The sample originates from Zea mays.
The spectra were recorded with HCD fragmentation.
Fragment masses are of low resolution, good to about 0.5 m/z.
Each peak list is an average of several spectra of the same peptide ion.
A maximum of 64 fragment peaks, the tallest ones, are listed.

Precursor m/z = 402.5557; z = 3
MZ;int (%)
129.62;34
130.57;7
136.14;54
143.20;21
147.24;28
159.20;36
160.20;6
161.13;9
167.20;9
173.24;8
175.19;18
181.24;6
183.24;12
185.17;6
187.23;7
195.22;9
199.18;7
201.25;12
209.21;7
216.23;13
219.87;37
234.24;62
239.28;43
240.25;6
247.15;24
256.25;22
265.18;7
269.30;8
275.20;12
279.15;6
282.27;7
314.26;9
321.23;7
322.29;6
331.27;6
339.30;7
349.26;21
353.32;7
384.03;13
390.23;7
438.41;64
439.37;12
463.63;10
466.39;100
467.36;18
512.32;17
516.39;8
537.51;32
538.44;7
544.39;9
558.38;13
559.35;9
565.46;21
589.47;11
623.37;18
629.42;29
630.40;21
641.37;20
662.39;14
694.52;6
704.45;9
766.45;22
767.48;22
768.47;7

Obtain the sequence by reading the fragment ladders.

The precursor ion (m/z 402.5557, charge 3+) has a neutral mass of 1204.645 Da.

y ladder, starting at 19.018 for water plus a proton, read from the C-terminus:
y1 147.24: +128.22 = K/Q
y2 234.24: +87.00 = S
y3 349.26: +115.02 = D
y4 512.32: +163.06 = Y
y5 641.37: +129.05 = E
From the last y ion to the whole peptide (MH+): 564.28 = an unread stretch

Here is the b series, read from the N-terminus and starting from a proton (1.007):
b2 256.25: +255.24 = possibly R + V
b3 353.32: +97.07 = P
b4 466.39: +113.07 = L/I
b5 565.46: +99.07 = V
b6 694.52: +129.06 = E

Together the steps give [gap 255.24]PLVEYDS(K/Q), with each open stretch written as its mass. L stands for leucine or isoleucine, which have the same mass.

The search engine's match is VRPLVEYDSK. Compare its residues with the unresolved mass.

255.24 = VR (calculated 255.170)
The whole peptide comes to 1204.645 Da, against 1204.645 measured.

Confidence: 99%
Marked peaks: [(147.24, "y1+"), (234.24, "y2+"), (349.26, "y3+"), (175.19, "y3++"), (512.32, "y4+"), (641.37, "y5+"), (321.23, "y5++"), (256.25, "b2+"), (353.32, "b3+"), (466.39, "b4+"), (565.46, "b5+"), (694.52, "b6+"), (216.23, "y2-H2O+"), (331.27, "y3-H2O+"), (623.37, "y5-H2O+"), (239.28, "b2-NH3+"), (438.41, "a4+"), (136.14, "imm. Y"), (467.36, "b4+ M+1")]